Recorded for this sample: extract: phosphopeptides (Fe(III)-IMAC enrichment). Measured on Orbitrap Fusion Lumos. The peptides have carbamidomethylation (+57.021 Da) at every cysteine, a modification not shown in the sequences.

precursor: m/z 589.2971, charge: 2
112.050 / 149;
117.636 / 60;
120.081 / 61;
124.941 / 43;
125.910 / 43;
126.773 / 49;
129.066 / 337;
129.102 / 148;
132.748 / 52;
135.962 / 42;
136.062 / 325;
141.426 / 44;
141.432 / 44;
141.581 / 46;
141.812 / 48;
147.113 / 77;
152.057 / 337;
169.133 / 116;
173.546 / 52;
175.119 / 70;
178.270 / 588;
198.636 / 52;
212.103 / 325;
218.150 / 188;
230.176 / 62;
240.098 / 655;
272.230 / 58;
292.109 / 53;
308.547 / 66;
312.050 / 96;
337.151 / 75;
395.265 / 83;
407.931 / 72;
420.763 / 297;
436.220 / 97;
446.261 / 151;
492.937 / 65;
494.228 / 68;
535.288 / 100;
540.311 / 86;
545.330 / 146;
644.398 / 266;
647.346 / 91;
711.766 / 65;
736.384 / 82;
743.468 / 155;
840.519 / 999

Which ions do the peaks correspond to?
y8 at 840.519; b2-H3PO4 at 240.098; y8++ at 420.763; y6 at 644.398; y2 at 218.150; y7 at 743.468; y4 at 446.261; y1-H2O at 129.102; y5 at 545.330; b5-H3PO4 at 535.288; b4-H3PO4 at 436.220; precursor-H3PO4++ at 540.311; internal PVVV at 395.265; y1 at 147.113; b3-H3PO4 at 337.151

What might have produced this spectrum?
* (+42.01)-S(+79.97)QPVVVIDAK	0.99

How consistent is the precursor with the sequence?
A theoretical m/z of 589.2969 puts the error at +0.4 ppm.